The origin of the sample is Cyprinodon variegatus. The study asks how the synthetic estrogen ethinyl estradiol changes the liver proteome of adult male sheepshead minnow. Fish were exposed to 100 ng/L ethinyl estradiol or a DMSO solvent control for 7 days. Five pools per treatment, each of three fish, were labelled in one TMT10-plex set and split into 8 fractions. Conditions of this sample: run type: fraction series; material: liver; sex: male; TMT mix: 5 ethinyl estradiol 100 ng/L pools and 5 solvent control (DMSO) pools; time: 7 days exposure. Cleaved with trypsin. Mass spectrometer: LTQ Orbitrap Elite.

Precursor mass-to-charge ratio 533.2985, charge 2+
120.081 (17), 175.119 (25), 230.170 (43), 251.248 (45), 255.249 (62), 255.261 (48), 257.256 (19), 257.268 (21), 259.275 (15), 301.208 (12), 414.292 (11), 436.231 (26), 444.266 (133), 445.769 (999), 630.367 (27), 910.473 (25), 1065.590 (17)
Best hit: [TMT6plex]-ALTDNFR
Assignment confidence: 0.90
Chemical formula: C44[13C]4H77N12[15N]O14
Monoisotopic mass: 1064.5817 Da
Precursor error: +0.7 ppm
Protein match: Grancalcin (A0A3Q2CTZ3)
Neutral mass: 1064.582 Da
Residues whose order the peaks leave open: T3-D4, N5-F6
Ion assignments: 175.119 -> y1, 436.231 -> y3, 301.208 -> b1, 414.292 -> b2, 630.367 -> b4, 1065.590 -> prec, 120.081 -> immonium F, 230.170 -> whole tag